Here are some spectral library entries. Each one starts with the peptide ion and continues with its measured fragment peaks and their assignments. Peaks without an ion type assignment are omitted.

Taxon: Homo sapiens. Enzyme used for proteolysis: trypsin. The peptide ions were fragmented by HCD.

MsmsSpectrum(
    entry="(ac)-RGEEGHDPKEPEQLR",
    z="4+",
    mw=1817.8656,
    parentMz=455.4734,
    ions={
    110.071: (52, "imm. H"),
    175.119: (54, "y1"),
    288.202: (17, "y2"),
    321.681: (41, "y5 2+"),
    354.655: (30, "b6 2+"),
    355.197: (23, "internal PKE"),
    385.182: (15, "b3"),
    412.169: (93, "b7 2+"),
    416.261: (39, "y3"),
    498.776: (23, "y8 2+"),
    514.224: (25, "b4"),
    545.303: (36, "y4"),
    571.246: (58, "b5"),
    642.355: (100, "y5"),
    753.388: (16, "y6-H2O"),
    771.398: (31, "y6"),
    823.331: (40, "b7")
}
)
How sure: almost certain, 99%

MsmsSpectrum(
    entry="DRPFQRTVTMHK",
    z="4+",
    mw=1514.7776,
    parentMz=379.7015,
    ions={
    110.071: (80, "imm. H"),
    120.081: (54, "imm. F"),
    129.102: (46, "y1-H2O"),
    130.086: (24, "y1-NH3"),
    147.113: (27, "y1"),
    255.109: (86, "b2-NH3"),
    266.161: (48, "y2-H2O"),
    269.106: (50, "internal MH"),
    272.135: (62, "b2"),
    284.171: (69, "y2"),
    350.942: (16, "y11 4+"),
    369.188: (28, "b3"),
    370.153: (17, "internal TMH"),
    375.198: (36, "precursor-H2O 4+"),
    375.447: (25, "precursor-NH3 4+"),
    400.711: (47, "b6 2+"),
    415.212: (50, "y3"),
    436.739: (18, "y7 2+"),
    442.231: (15, "b7-H2O 2+"),
    451.235: (83, "b7 2+"),
    491.768: (20, "b8-H2O 2+"),
    500.771: (100, "b8 2+"),
    516.256: (56, "b4"),
    542.288: (22, "b9-H2O 2+"),
    551.294: (49, "b9 2+"),
    574.305: (19, "y9 2+"),
    616.813: (14, "b10 2+")
}
)
How sure: almost certain, 99%

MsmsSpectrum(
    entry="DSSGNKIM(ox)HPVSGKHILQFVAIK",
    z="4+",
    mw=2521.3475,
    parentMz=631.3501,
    ions={
    110.073: (77, "imm. H"),
    129.103: (73, "y1-H2O"),
    130.087: (54, "y1-NH3"),
    147.114: (84, "y1"),
    169.135: (34, "internal PV-CO"),
    175.073: (85, "a2"),
    197.130: (20, "internal PV"),
    203.068: (38, "b2"),
    260.199: (35, "y2"),
    272.090: (21, "b3-H2O"),
    331.237: (38, "y3"),
    493.725: (26, "b9 2+"),
    512.985: (57, "y14 3+"),
    534.837: (40, "y9 2+"),
    577.378: (29, "y5"),
    615.350: (39, "precursor-CH4SO 4+"),
    615.600: (57, "precursor-CH4SO 4+ isotope"),
    615.851: (47, "precursor-CH4SO 4+ 2nd isotope"),
    670.914: (48, "y12 2+"),
    688.409: (21, "y6-NH3"),
    698.366: (21, "b19 3+"),
    705.435: (54, "y6"),
    755.067: (23, "b21 3+"),
    768.973: (84, "y14 2+"),
    774.112: (24, "y21 3+"),
    774.444: (41, "y21 3+ isotope"),
    818.520: (100, "y7"),
    849.382: (31, "b8"),
    931.605: (36, "y8"),
    986.443: (38, "b9"),
    1068.665: (21, "y9")
}
)
How sure: almost certain, 99%

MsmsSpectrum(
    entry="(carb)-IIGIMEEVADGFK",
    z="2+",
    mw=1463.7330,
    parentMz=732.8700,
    ions={
    120.081: (10, "imm. F"),
    129.102: (44, "a1"),
    147.113: (11, "y1"),
    157.097: (48, "b1"),
    270.180: (42, "b2"),
    284.196: (16, "internal IGI"),
    327.201: (96, "b3"),
    351.202: (30, "y3"),
    440.284: (13, "b4"),
    466.228: (17, "y4"),
    537.265: (28, "y5"),
    636.330: (20, "y6"),
    765.377: (26, "y7"),
    894.419: (43, "y8"),
    1025.458: (100, "y9"),
    1138.545: (12, "y10"),
    1195.565: (65, "y11"),
    1308.642: (23, "y12")
}
)
How sure: almost certain, 99%